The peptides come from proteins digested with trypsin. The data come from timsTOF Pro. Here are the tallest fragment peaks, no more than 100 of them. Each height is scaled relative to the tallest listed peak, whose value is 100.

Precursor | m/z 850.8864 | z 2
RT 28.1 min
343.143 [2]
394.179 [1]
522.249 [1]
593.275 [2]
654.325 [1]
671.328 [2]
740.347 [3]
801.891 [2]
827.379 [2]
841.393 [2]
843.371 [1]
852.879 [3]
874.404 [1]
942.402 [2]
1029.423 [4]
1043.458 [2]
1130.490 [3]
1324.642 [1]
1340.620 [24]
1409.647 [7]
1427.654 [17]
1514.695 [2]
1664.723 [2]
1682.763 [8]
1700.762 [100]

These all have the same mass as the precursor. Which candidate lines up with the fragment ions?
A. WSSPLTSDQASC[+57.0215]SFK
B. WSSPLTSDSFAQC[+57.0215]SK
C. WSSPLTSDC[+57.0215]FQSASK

The answer is B.

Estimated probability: 99%
Assignments:
- y3, 394.179
- y5, 593.275
- y6, 740.347
- y7, 827.379
- y8, 942.402
- y10, 1130.490
- y12, 1340.620
- y13, 1427.654
- y14, 1514.695
- b8, 874.404
- y13-18, 1409.647
- b3-18, 343.143
- b6-18, 654.325